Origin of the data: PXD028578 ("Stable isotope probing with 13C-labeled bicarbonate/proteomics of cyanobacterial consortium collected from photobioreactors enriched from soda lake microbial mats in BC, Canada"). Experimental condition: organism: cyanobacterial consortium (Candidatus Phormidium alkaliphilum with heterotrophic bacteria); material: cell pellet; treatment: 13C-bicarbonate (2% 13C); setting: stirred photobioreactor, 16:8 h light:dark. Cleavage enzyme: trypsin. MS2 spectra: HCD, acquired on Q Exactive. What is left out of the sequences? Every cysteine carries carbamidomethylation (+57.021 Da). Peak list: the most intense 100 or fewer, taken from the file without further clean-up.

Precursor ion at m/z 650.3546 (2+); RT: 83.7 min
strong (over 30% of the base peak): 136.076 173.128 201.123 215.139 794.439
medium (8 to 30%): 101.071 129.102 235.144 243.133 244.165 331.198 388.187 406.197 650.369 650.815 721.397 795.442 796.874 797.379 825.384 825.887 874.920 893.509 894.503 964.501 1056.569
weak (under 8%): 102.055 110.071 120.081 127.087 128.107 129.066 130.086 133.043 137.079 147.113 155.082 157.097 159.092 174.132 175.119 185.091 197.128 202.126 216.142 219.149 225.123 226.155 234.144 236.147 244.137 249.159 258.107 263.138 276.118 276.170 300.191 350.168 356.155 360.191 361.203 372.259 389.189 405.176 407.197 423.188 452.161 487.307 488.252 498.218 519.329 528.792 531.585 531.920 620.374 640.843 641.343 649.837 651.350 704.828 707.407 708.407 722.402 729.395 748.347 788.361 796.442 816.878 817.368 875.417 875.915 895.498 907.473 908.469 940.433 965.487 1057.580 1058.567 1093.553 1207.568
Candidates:
* ELYVSSTFKPK selected as M+1 | probable, 90%
* IESQLLQANQR | outside chance, 5%
The evidence is split between these peptides.
Modified residues: none
Molecular formula: C61H95N13O18
Monoisotopic mass: 1297.6918 Da
Intensity explained: 41%
Bond coverage: 9 of 10
Observed mass: 1298.695 Da (M+1 peak)
Interpreted peaks, taking the likeliest candidate: 102.055 is a(1), 120.081 is immonium F, 129.102 is y(1)-H2O, 130.086 is y(1)-NH3, 136.076 is immonium Y, 137.079 is immonium Y isotope, 147.113 is y(1), 215.139 is a(2), 216.142 is a(2) isotope, 225.123 is b(2)-H2O, 226.155 is y(2)-H2O, 243.133 is b(2), 244.137 is b(2) isotope, 244.165 is y(2), 258.107 is int SST-H2O, 276.118 is int SST, 350.168 is int YVS, 372.259 is y(3), 388.187 is b(3)-H2O, 389.189 is b(3)-H2O isotope, 406.197 is b(3), 407.197 is b(3) isotope, 423.188 is int SSTF, 519.329 is y(4), 528.792 is y(9)++, 620.374 is y(5), 640.843 is p-H2O++, 641.343 is p-NH3++, 707.407 is y(6), 708.407 is y(6) isotope, 794.439 is y(7), 795.442 is y(7) isotope, 796.442 is y(7) 2nd isotope, 893.509 is y(8), 1056.569 is y(9), 1057.580 is y(9) isotope